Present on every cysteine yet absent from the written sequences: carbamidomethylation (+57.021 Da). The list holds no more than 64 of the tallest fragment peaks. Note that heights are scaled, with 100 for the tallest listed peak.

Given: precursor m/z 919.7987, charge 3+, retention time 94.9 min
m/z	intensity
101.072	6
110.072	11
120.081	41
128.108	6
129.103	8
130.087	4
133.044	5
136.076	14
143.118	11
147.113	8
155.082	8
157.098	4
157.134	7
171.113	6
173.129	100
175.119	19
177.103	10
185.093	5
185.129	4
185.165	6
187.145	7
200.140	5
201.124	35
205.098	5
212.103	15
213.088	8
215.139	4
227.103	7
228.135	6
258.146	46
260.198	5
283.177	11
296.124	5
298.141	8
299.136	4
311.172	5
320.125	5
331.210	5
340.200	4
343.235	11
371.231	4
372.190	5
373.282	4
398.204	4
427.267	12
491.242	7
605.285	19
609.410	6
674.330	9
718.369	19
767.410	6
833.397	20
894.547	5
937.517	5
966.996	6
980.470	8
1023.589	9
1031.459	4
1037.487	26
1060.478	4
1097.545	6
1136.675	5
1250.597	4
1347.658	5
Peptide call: ALK(+114.04)ETEGGCPDTTFIEDAVHVLLK
Confidence: high
Elemental formula: C120H193N31O41S; Matched intensity: 21%; Bonds covered: 10 of 23; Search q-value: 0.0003; Protein match: Ankyrin repeat and IBR domain-containing protein 1 (ANKIB1, Q9P2G1); Measured neutral mass: 2756.374 Da
Fragment matches: 110.072 -> H immonium, 120.081 -> F immonium, 129.103 -> y1-H2O+, 130.087 -> y1-NH3+, 133.044 -> C(cam) immonium, 147.113 -> y1+, 157.134 -> a2+, 185.129 -> b2+, 187.145 -> y3++, 260.198 -> y2+, 373.282 -> y3+, 427.267 -> b3+, 609.410 -> y5+, 894.547 -> y8+, 1023.589 -> y9+, 1060.478 -> b9+, 1136.675 -> y10+

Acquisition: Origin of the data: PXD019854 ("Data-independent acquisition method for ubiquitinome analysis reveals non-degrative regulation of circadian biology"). Material from Homo sapiens was analysed. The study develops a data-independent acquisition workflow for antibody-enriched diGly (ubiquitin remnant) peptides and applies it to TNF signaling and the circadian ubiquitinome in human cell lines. Protease used: trypsin. Spectra were recorded on Q Exactive using HCD fragmentation.